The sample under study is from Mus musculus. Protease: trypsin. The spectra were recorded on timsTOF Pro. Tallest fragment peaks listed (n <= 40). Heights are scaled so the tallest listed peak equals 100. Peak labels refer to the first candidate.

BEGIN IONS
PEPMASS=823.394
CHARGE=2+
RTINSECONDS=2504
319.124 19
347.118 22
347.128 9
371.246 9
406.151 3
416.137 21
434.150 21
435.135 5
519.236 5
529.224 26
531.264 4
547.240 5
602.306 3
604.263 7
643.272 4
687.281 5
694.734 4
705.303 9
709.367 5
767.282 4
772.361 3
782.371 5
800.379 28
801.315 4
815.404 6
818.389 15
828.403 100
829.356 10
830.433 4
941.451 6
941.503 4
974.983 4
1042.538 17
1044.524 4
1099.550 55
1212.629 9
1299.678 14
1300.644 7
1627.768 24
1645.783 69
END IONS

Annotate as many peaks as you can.
371.246 is y3 +PVR; 531.264 is y4 +C[+57.0215]; 602.306 is y5 +A; 828.403 is y7 +PE; 941.503 is y8 +I; 1042.538 is y9 +T; 1099.550 is y10 +G; 1212.629 is y11 +I; 1299.678 is y12 +S; 347.118 is b2 +C[+57.0215]W; 434.150 is b3 +S; 547.240 is b4 +I; 604.263 is b5 +G; 705.303 is b6 +T; 818.389 is b7 +I; 416.137 is b3-H2O; 529.224 is b4-H2O; 687.281 is b6-H2O; 800.379 is b7-H2O; 319.124 is a2; 406.151 is a3; 519.236 is a4; 1645.783 is prec

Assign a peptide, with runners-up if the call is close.
C[+57.0215]WSIGTIPEAC[+57.0215]PVR
Chance of being right: 99%

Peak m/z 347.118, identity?
That peak, m/z 347.118, is b2: the first 2 residues (CW), charge 1+.

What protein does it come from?
Fibrillin-2 (Fbn2, Q61555), residues 395 to 408.